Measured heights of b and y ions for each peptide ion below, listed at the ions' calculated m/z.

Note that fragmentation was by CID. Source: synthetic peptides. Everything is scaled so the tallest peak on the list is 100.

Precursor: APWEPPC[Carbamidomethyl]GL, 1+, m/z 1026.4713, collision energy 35
349.154: 2 <y3>
446.207: 8 <y4>
543.260: 100 <y5>
581.272: 1 <b5>
672.302: 2 <y6>
838.355: 5 <b7>
858.381: 3 <y7>
895.377: 6 <b8>
955.434: 2 <y8>

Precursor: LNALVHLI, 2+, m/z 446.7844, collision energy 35
132.102: 3 <y1>
228.134: 54 <b2>
245.186: 7 <y2>
299.171: 35 <b3>
324.695: 22 <b6++>
333.221: 4 <y6++>
381.237: 26 <b7++>
382.245: 31 <y3>
390.242: 14 <y7++>
412.255: 20 <b4>
481.313: 76 <y4>
511.324: 11 <b5>
594.397: 39 <y5>
648.383: 8 <b6>
665.434: 100 <y6>
761.467: 12 <b7>
779.477: 15 <y7>

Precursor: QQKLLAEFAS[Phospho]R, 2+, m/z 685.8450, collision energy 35
257.124: 21 <b2>
342.117: 13 <y2>
345.136: 10 <y5++>
380.655: 4 <y6++>
385.219: 19 <b3>
406.237: 1 <b7++>
413.154: 14 <y3>
437.197: 12 <y7++>
479.771: 19 <b8++>
493.739: 21 <y8++>
498.303: 30 <b4>
515.290: 16 <b9++>
557.786: 53 <y9++>
560.223: 75 <y4>
598.789: 14 <b10++>
611.388: 23 <b5>
621.816: 100 <y10++>
760.303: 60 <y6>
811.467: 15 <b7>
873.387: 51 <y7>
958.536: 9 <b8>
986.471: 44 <y8>
1029.573: 9 <b9>
1114.566: 13 <y9>
1196.571: 9 <b10>
1242.624: 2 <y10>

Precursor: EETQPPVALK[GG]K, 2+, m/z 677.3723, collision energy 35
259.092: 2 <b2>
360.140: 1 <b3>
389.251: 4 <y2>
433.777: 18 <y7++>
488.199: 5 <b4>
497.806: 1 <y8++>
502.335: 4 <y3>
548.330: 5 <y9++>
573.372: 12 <y4>
585.251: 1 <b5>
612.851: 1 <y10++>
769.493: 9 <y6>
781.373: 3 <b7>
852.410: 1 <b8>
866.546: 100 <y7>
965.494: 1 <b9>
994.604: 2 <y8>
1095.652: 1 <y9>
1207.632: 2 <b10>

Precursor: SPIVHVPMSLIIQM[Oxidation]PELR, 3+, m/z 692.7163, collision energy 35
288.203: 4 <y2>
331.171: 3 <y5++>
395.200: 8 <y6++>
397.245: 2 <b4>
417.246: 2 <y3>
431.236: 1 <b8++>
451.742: 28 <y7++>
474.752: 1 <b9++>
508.284: 8 <y8++>
514.298: 67 <y4>
531.294: 22 <b10++>
534.303: 1 <b5>
564.826: 4 <y9++>
587.836: 95 <b11++>
633.372: 7 <b6>
644.378: 61 <b12++>
661.334: 57 <y5>
673.862: 33 <y11++>
708.408: 26 <b13++>
722.389: 4 <y12++>
730.425: 2 <b7>
781.925: 100 <b14++>
789.392: 63 <y6>
830.452: 1 <b15++>
840.452: 2 <y14++>
861.465: 5 <b8>
894.973: 5 <b16++>
902.476: 48 <y7>
948.497: 3 <b9>
951.515: 16 <b17++>
1015.560: 8 <y8>
1061.581: 16 <b10>
1174.665: 21 <b11>
1287.749: 3 <b12>

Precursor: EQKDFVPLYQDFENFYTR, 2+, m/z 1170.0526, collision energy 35
439.230: 3 <y3>
586.298: 3 <y4>
648.299: 1 <b5>
700.341: 7 <y5>
747.367: 9 <b6>
748.346: 5 <y11++>
829.384: 3 <y6>
976.452: 17 <y7>
977.455: 12 <y15++>
1041.502: 11 <y16++>
1091.479: 7 <y8>
1105.531: 5 <y17++>
1120.567: 3 <b9>
1219.538: 8 <y9>
1363.653: 4 <b11>
1382.601: 9 <y10>
1495.685: 3 <y11>
1592.738: 100 <y12>
1691.806: 7 <y13>
1838.875: 4 <y14>
1953.902: 3 <y15>

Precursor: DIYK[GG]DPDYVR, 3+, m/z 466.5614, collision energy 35
229.118: 8 <b2>
325.169: 11 <y5++>
375.177: 1 <b5++>
382.682: 3 <y6++>
392.182: 1 <b3>
437.251: 2 <y3>
503.751: 6 <y7++>
585.283: 100 <y8++>
649.330: 2 <y5>
749.346: 3 <b5>

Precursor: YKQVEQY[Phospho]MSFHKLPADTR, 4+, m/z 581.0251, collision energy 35
175.119: 3 <y1>
231.619: 1 <y4++>
260.150: 1 <b4++>
267.492: 2 <y7+++>
276.167: 63 <y2>
280.145: 21 <y5++>
292.166: 9 <b2>
313.179: 4 <y8+++>
324.671: 2 <b5++>
336.687: 5 <y6++>
362.201: 2 <y9+++>
388.701: 5 <b6++>
391.194: 8 <y3>
400.735: 4 <y7++>
420.224: 7 <b3>
434.892: 12 <y11+++>
462.231: 8 <y4>
469.264: 9 <y8++>
507.879: 9 <b11+++>
510.215: 12 <b7++>
515.902: 11 <y12+++>
519.293: 15 <b4>
542.799: 18 <y9++>
550.578: 16 <b12+++>
558.588: 21 <y13+++>
559.283: 84 <y5>
575.736: 9 <b8++>
586.315: 4 <y10++>
588.272: 2 <b13+++>
601.603: 3 <y14+++>
619.252: 9 <b9++>
620.623: 6 <b14+++>
634.625: 23 <y15+++>
644.302: 9 <b15+++>
648.335: 15 <b5>
651.835: 22 <y11++>
672.367: 21 <y6>
677.312: 25 <y16+++>
682.645: 100 <b16+++>
692.786: 4 <b10++>
716.327: 5 <b17+++>
720.010: 19 <y17+++>
761.315: 7 <b11++>
773.350: 27 <y12++>
776.394: 7 <b6>
800.462: 6 <y7>
825.363: 29 <b12++>
837.379: 8 <y13++>
881.905: 23 <b13++>
901.900: 4 <y14++>
930.431: 2 <b14++>
951.434: 2 <y15++>
965.950: 1 <b15++>
1015.464: 4 <y16++>
1019.423: 4 <b7>

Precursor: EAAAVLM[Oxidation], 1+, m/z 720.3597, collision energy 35
272.124: 5 <b3>
279.137: 45 <y2>
343.161: 13 <b4>
378.206: 14 <y3>
442.230: 59 <b5>
449.243: 21 <y4>
520.280: 22 <y5>
555.314: 100 <b6>
591.317: 2 <y6>

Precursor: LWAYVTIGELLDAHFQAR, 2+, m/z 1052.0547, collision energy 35
371.208: 5 <b3>
374.215: 5 <y3>
521.283: 10 <y4>
534.271: 5 <b4>
535.791: 2 <y9++>
633.340: 7 <b5>
658.342: 24 <y5>
685.365: 3 <y12++>
729.379: 39 <y6>
734.387: 7 <b6>
735.889: 5 <y13++>
785.423: 7 <y14++>
791.917: 3 <b14++>
844.406: 41 <y7>
847.471: 9 <b7>
866.954: 13 <y15++>
902.473: 15 <y16++>
904.493: 7 <b8>
929.480: 2 <b16++>
957.490: 37 <y8>
964.999: 3 <b17++>
995.513: 10 <y17++>
1033.535: 36 <b9>
1070.574: 25 <y9>
1146.619: 7 <b10>
1199.617: 16 <y10>
1256.638: 100 <y11>
1259.703: 5 <b11>
1369.722: 23 <y12>
1374.730: 6 <b12>
1445.767: 5 <b13>
1470.770: 46 <y13>
1569.838: 10 <y14>
1582.826: 9 <b14>
1729.895: 6 <b15>
1732.902: 2 <y15>
1857.953: 4 <b16>
1928.990: 7 <b17>

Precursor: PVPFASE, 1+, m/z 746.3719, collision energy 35
441.250: 2 <b4>
512.287: 12 <b5>
550.251: 100 <y5>
599.319: 7 <b6>

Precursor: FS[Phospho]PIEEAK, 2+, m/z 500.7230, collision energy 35
147.113: 2 <y1>
218.150: 37 <y2>
295.163: 2 <y5++>
315.074: 51 <b2>
343.690: 15 <y6++>
347.193: 11 <y3>
412.127: 3 <b3>
476.235: 19 <y4>
525.211: 5 <b4>
589.319: 6 <y5>
654.253: 4 <b5>
686.372: 100 <y6>
783.296: 51 <b6>
853.370: 8 <y7>
854.333: 3 <b7>